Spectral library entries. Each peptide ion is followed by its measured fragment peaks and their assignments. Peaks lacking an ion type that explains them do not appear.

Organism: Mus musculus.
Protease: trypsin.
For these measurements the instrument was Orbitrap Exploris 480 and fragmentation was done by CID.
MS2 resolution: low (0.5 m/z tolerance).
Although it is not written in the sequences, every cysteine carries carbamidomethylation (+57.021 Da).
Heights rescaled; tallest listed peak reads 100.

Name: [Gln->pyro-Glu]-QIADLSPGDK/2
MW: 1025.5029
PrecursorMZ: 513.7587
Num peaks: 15
401.8 8 y(8)^2
411.3 40 b(4)
412.2 4 b(4)+i
416.2 23 y(4)
503.2 100 y(5)
504.1 10 y(5)+i
504.9 99 precursor-H2O^2
506.3 10 b(5)-H2O
524.3 40 b(5)
525.3 7 b(5)+i
593.3 11 b(6)-H2O
611.3 22 b(6)
612.5 6 b(6)+i
616.3 17 y(6)
617.3 4 y(6)+i
Confidence: near certain, 99%